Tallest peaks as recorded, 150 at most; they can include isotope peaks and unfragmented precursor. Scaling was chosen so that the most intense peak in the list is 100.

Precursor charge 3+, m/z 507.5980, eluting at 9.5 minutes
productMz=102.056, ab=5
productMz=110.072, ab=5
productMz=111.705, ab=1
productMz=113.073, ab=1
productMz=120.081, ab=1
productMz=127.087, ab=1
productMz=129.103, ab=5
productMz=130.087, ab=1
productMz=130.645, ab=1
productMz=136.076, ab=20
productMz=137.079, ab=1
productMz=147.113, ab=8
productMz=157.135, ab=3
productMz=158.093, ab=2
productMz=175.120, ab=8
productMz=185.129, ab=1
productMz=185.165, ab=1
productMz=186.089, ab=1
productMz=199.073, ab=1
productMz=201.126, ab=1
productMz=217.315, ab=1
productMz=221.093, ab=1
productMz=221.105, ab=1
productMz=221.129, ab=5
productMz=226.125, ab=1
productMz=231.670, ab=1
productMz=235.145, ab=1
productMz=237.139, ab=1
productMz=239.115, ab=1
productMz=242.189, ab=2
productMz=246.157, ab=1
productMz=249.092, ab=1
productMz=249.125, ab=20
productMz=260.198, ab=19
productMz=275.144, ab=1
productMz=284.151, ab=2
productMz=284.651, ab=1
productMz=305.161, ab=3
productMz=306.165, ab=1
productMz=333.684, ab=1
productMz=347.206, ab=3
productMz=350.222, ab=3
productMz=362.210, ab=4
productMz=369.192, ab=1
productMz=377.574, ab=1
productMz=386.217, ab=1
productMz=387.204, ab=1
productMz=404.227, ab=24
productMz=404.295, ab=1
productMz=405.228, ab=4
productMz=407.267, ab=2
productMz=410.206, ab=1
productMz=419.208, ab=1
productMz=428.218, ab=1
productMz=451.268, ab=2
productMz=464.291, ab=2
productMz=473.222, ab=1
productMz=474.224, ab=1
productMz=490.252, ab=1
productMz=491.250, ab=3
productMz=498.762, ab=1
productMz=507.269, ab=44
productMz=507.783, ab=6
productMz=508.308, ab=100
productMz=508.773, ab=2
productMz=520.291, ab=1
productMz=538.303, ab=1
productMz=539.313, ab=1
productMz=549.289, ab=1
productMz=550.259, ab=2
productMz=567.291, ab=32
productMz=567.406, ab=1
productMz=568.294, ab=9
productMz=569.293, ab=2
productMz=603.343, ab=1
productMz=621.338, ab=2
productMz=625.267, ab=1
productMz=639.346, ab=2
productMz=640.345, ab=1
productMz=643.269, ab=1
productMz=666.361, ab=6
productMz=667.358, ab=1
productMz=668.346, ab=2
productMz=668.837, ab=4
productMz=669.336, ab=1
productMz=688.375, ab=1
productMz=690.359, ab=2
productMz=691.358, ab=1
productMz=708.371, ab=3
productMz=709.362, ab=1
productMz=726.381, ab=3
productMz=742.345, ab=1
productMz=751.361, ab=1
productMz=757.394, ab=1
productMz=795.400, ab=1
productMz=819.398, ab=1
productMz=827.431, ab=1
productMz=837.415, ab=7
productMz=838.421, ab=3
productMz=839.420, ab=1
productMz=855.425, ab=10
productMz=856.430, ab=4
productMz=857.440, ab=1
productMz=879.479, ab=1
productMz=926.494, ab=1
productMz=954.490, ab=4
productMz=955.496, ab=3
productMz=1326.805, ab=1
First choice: IVHTSTSEVYGTAR - secure
Modifications: none; Molecular formula: C65H105N19O23; Calculated mass: 1519.7631 Da; Precursor mass error: +6.0 ppm; Matched intensity: 41%; Bonds covered: 11 of 13; From protein: NAD dependent epimerase/dehydratase, LLPSF_EDH_00030 family (DEACI_2051, A0A8S0Y0I8); Protein positions: 170-183; Taxon: Acididesulfobacillus acetoxydans; Observed mass: 1519.772 Da
Peak identities:
175.120 → y1 +R
246.157 → y2 +A
347.206 → y3 +T
404.227 → y4 +G
567.291 → y5 +Y
284.151 → y5++
666.361 → y6 +V
333.684 → y6++
795.400 → y7 +E
350.222 → b3 +IVH
451.268 → b4 +T
538.303 → b5 +S
639.346 → b6 +T
726.381 → b7 +S
855.425 → b8 +E
428.218 → b8++
954.490 → b9 +V
158.093 → y1-NH3
386.217 → y4-H2O
387.204 → y4-NH3
550.259 → y5-NH3
275.144 → y5-H2O++
520.291 → b5-H2O
621.338 → b6-H2O
708.371 → b7-H2O
837.415 → b8-H2O
419.208 → b8-H2O++
185.165 → a2
827.431 → a8
926.494 → a9
221.093 → internal-YG
221.105 → internal-HT-H2O
239.115 → internal-HT
102.056 → Imm-E
110.072 → Imm-H
136.076 → Imm-Y
137.079 → Imm-Y iso1
284.651 → y5++ iso1
405.228 → y4 iso1
568.294 → y5 iso1
569.293 → y5 iso2
640.345 → b6 iso1
838.421 → b8-H2O iso1
839.420 → b8-H2O iso2
856.430 → b8 iso1
857.440 → b8 iso2
955.496 → b9 iso1

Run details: Organism(s): Acididesulfobacillus acetoxydans. Sample conditions: strain: DSM 29876; material: cells; medium: anoxic basal medium with glycerol and yeast extract; time: mid-exponential phase; treatment: nitrate as electron acceptor (20 mM nitrate). For digestion, trypsin was used. Data were collected with HCD fragmentation on Orbitrap Exploris 480.